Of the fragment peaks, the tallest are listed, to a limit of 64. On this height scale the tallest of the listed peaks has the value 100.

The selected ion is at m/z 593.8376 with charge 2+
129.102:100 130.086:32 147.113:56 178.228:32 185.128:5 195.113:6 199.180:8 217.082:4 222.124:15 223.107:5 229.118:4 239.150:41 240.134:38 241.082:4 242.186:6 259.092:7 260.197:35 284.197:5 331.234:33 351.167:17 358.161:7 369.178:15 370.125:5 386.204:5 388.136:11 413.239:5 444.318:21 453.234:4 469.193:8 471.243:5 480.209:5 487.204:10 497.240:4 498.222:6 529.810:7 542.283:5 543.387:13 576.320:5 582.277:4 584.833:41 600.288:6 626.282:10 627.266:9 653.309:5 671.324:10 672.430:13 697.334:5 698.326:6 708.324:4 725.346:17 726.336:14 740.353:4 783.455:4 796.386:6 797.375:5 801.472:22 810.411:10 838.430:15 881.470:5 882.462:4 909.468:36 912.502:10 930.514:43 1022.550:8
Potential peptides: {"QKEEEVLALK": 0.99}
Modified residues: none
Calculated monoisotopic mass: 1185.6605 Da
Share of listed intensity explained: 79%
Cleavages seen: 9 of 9
Measured neutral mass: 1185.661 Da
Residues the ladder does not order: none
Interpreted peaks: y1-H2O at 129.102; y1-NH3 at 130.086; y1 at 147.113; int LA at 185.128; int EV at 229.118; b2-H2O at 239.150; b2-NH3 at 240.134; int EE-H2O at 241.082; y2-H2O at 242.186; int EE at 259.092; y2 at 260.197; int VLA at 284.197; y3 at 331.234; int EEV at 358.161; b3-NH3 at 369.178; int EEE-H2O at 370.125; b3 at 386.204; int EEE at 388.136; int EVLA at 413.239; y4 at 444.318; int EEVL at 471.243; int EEEV at 487.204; b4-H2O at 497.240; b4-NH3 at 498.222; y9^2+ at 529.810; y5 at 543.387; parent-H2O^2+ at 584.833; b5-H2O at 626.282; b5-NH3 at 627.266; y6 at 672.430; b6-H2O at 725.346; b6-NH3 at 726.336; y7-H2O at 783.455; y7 at 801.472; b7-H2O at 838.430; b8-H2O at 909.468; y8-H2O at 912.502; y8 at 930.514; b9-H2O at 1022.550

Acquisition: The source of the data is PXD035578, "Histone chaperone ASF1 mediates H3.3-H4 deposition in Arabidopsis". The sample originates from Arabidopsis thaliana. The sample: strain: Col-0; method: IP-MS, 140 min gradient, Orbitrap. Enzyme: trypsin. Fragmentation method: HCD.